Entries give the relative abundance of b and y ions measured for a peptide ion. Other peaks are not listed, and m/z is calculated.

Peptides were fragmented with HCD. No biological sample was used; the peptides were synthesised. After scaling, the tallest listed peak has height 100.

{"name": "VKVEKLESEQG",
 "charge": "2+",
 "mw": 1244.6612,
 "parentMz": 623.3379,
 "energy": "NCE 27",
 "masses": [204.10,228.17,327.24,333.14,420.17,456.28,521.79,549.22,573.80,584.38,585.82,662.30,697.46,790.39,826.50,913.54,919.44,1018.51,1042.58],
 "heights": [70.0,100.0,28.3,5.0,13.3,13.3,8.3,8.3,8.3,8.3,6.7,8.3,10.0,10.0,15.0,3.3,16.7,35.0,10.0],
 "label": ["y2","b2","b3","y3","y4","b4","b9++","y5","y10++","b5","b10++","y6","b6","y7","b7","b8","y8","y9","b9"]}

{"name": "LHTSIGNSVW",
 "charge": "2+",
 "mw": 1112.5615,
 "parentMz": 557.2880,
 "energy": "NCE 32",
 "masses": [205.10,251.15,304.17,305.17,352.20,362.19,405.71,439.23,552.31,609.34,723.38,810.41,909.48],
 "heights": [100.0,26.0,15.0,2.0,17.0,2.0,13.0,11.0,20.0,14.0,27.0,60.0,25.0],
 "label": ["y1","b2","y2","b6++","b3","b7++","b8++","b4","b5","b6","b7","b8","b9"]}

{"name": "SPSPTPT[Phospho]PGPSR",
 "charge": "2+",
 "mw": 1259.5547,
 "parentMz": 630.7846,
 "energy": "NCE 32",
 "masses": [175.12,185.09,272.12,359.20,396.18,416.23,470.22,495.23,513.28,538.74,587.27,791.34,989.45,1076.48],
 "heights": [7.0,39.0,21.0,6.0,22.0,4.0,15.0,36.0,100.0,8.0,7.0,37.0,28.0,15.0],
 "label": ["y1","b2","b3","y3","y7++","y4","b5","y9++","y5","y10++","y11++","y7","y9","y10"]}